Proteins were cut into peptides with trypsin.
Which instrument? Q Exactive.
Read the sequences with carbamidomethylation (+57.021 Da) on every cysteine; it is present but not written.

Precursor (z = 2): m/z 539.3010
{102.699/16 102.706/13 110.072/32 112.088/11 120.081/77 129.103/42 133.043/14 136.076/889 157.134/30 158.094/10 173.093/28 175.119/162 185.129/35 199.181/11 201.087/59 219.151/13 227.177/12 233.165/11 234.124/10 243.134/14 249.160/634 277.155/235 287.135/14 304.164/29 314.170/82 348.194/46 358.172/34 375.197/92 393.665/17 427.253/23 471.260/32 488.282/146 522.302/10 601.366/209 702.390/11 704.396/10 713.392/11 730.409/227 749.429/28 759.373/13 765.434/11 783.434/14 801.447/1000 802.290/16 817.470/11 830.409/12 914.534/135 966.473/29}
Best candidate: YLAELLAER [near certain, 99%]
Mods: none
Matched intensity: 91%
Bond coverage: 8 of 8
Neutral mass: 1076.587 Da
Order taken from the database: none
Annotation: 112.088: R-NH3 immonium; 136.076: Y immonium; 157.134: int LA-CO; 158.094: y1-NH3; 173.093: int AE-CO; 175.119: y1; 185.129: int LA; 199.181: int LL-CO; 201.087: int AE; 227.177: int LL; 243.134: int EL; 249.160: a2; 277.155: b2; 287.135: y2-NH3; 304.164: y2; 314.170: int LAE; 348.194: b3; 358.172: y3-NH3; 375.197: y3; 427.253: int LAEL; 471.260: y4-NH3; 488.282: y4; 601.366: y5; 730.409: y6; 783.434: y7-H2O; 801.447: y7; 914.534: y8